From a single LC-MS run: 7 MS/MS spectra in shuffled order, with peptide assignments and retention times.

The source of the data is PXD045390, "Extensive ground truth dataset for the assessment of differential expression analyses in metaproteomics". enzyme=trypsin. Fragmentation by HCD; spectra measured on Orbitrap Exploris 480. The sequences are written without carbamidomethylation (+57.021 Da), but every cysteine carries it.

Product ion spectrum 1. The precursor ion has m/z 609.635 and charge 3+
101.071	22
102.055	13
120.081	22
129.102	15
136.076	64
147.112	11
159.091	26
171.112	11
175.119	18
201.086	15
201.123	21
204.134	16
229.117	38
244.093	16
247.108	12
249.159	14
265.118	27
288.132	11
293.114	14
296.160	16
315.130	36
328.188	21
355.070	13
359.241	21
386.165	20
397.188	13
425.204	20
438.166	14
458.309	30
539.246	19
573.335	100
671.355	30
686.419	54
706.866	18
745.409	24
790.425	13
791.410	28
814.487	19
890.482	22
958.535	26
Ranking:
- EYYINDAGSQIDVLAR | almost certain
Matched peaks:
* 175.12 = y1
* 359.24 = y3
* 458.31 = y4
* 573.34 = y5
* 686.42 = y6
* 814.49 = y7
* 958.54 = y9
* 293.11 = b2
* 438.17 = b3-18
* 102.06 = a1
* 265.12 = a2
* 201.12 = internal-ID-28
* 229.12 = internal-ID
* 244.09 = internal-DAG
* 328.19 = internal-IDV
* 101.07 = imm(Q)
* 136.08 = imm(Y)
Elution time: 100.8 minutes

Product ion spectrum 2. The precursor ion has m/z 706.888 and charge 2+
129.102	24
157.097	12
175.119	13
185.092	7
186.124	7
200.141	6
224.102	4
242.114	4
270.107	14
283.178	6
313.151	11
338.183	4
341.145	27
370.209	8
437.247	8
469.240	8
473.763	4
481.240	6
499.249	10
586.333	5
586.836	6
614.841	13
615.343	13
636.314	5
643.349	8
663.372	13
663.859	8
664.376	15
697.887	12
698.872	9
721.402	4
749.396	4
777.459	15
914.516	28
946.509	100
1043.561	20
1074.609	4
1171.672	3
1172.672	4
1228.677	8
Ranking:
- SPGKEHLNIVYR | almost certain
Matched peaks:
* 175.12 = y1
* 338.18 = y2
* 437.25 = y3
* 664.38 = y5
* 777.46 = y6
* 914.52 = y7
* 1043.56 = y8
* 1171.67 = y9
* 586.33 = y9(2+)
* 1228.68 = y10
* 614.84 = y10(2+)
* 663.37 = y11(2+)
* 185.09 = b2
* 242.11 = b3
* 370.21 = b4
* 499.25 = b5
* 636.31 = b6
* 749.40 = b7
* 224.10 = b3-18
* 481.24 = b5-18
* 157.10 = a2
* 697.89 = parent-18(2+)
* 186.12 = internal-GK
* 283.18 = internal-PGK
* 586.84 = y9(2+) 13C
* 615.34 = y10(2+) 13C
* 1172.67 = y9 13C
Likely co-fragmented peptide: GPDAKPQAGYAIAR, charge 2, m/z 707.87; its peaks: b3 270.11, b4 341.15, b5 469.24, y7 721.40, y9 946.51, y10 1074.61
Elution time: 45.2 minutes

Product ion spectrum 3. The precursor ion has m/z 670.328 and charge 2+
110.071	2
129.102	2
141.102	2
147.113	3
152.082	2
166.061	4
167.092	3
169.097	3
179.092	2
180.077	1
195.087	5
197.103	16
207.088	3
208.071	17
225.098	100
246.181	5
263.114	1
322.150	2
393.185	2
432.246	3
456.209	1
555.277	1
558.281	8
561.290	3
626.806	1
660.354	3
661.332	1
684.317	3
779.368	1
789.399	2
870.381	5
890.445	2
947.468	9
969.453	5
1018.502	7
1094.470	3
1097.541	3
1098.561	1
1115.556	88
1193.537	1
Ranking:
- SHPAGTEVEGEVK | almost certain
Matched peaks:
* 147.11 = y1
* 246.18 = y2
* 432.25 = y4
* 561.29 = y5
* 660.35 = y6
* 789.40 = y7
* 890.45 = y8
* 947.47 = y9
* 1018.50 = y10
* 1115.56 = y11
* 558.28 = y11(2+)
* 626.81 = y12(2+)
* 225.10 = b2
* 322.15 = b3
* 393.19 = b4
* 779.37 = b8
* 1094.47 = b11
* 1193.54 = b12
* 129.10 = y1-18
* 1097.54 = y11-18
* 207.09 = b2-18
* 197.10 = a2
* 141.10 = internal-PA-28
* 169.10 = internal-PA
* 456.21 = internal-PAGTE
* 555.28 = internal-PAGTEV
* 110.07 = imm(H)
Elution time: 36.5 minutes

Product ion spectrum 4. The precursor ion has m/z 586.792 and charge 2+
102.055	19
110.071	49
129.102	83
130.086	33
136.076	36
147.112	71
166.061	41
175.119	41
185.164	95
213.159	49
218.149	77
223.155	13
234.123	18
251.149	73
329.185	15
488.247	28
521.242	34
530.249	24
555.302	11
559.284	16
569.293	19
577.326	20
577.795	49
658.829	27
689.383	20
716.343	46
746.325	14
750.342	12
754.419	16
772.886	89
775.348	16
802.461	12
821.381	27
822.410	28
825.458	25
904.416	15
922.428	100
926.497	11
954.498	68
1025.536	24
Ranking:
- IHTAMSELDR | almost certain
Matched peaks:
* 175.12 = y1
* 750.34 = y6
* 821.38 = y7
* 922.43 = y8
* 530.25 = y9(2+)
* 251.15 = b2
* 904.42 = y8-18
* 521.24 = y9-18(2+)
* 223.16 = a2
* 102.06 = imm(E)
* 110.07 = imm(H)
Elution time: 46.5 minutes

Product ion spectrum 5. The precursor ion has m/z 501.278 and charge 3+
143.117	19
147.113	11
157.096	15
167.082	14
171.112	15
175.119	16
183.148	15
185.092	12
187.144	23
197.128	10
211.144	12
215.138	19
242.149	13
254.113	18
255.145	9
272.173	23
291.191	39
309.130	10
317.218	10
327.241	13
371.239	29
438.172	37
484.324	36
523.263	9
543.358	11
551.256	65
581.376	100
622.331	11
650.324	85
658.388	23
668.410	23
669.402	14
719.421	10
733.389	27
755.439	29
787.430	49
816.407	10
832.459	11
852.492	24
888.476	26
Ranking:
- NGHEIVPSSPLVPR | almost certain
Matched peaks:
* 175.12 = y1
* 272.17 = y2
* 371.24 = y3
* 484.32 = y4
* 581.38 = y5
* 291.19 = y5(2+)
* 668.41 = y6
* 755.44 = y7
* 852.49 = y8
* 309.13 = b3
* 438.17 = b4
* 551.26 = b5
* 650.32 = b6
* 255.15 = y2-17
* 523.26 = a5
* 622.33 = a6
* 157.10 = internal-PS-28
* 167.08 = internal-PS-18
* 183.15 = internal-PL-28
* 185.09 = internal-PS
* 197.13 = internal-VP
* 211.14 = internal-PL
Elution time: 67.8 minutes

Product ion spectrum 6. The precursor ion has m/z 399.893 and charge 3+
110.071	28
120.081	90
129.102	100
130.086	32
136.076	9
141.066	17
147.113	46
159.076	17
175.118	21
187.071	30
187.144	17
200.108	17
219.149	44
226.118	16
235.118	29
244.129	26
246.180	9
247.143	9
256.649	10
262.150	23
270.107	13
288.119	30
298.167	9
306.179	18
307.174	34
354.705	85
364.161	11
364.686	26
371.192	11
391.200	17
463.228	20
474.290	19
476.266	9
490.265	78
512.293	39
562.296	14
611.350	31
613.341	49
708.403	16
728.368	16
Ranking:
- FVKDPHEVVK | almost certain
Matched peaks:
* 147.11 = y1
* 246.18 = y2
* 474.29 = y4
* 611.35 = y5
* 306.18 = y5(2+)
* 708.40 = y6
* 354.71 = y6(2+)
* 476.27 = y8(2+)
* 247.14 = b2
* 490.27 = b4
* 129.10 = y1-18
* 130.09 = y1-17
* 219.15 = a2
* 235.12 = internal-PH
* 244.13 = internal-KD
* 364.16 = internal-PHE
* 463.23 = internal-PHEV
* 562.30 = internal-PHEVV
* 110.07 = imm(H)
* 120.08 = imm(F)
Elution time: 39.7 minutes

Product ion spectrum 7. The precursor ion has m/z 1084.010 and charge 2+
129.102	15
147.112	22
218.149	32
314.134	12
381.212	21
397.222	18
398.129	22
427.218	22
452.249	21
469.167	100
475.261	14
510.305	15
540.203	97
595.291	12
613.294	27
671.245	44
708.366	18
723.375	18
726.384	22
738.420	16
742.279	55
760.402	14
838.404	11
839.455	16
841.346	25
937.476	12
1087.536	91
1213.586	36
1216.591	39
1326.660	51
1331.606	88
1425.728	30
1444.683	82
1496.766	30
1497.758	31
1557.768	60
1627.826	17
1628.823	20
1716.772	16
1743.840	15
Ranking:
- (pyro)-QGDNAAMAVIEFVDRDAYAK | almost certain
Matched peaks:
* 147.11 = y1
* 218.15 = y2
* 381.21 = y3
* 452.25 = y4
* 723.38 = y6
* 838.40 = y7
* 937.48 = y8
* 1213.59 = y10
* 1326.66 = y11
* 1425.73 = y12
* 1496.77 = y13
* 1627.83 = y14
* 398.13 = b4
* 469.17 = b5
* 540.20 = b6
* 671.25 = b7
* 742.28 = b8
* 841.35 = b9
* 129.10 = y1-18
* 1497.76 = y13 13C
* 1628.82 = y14 13C
Elution time: 123.7 minutes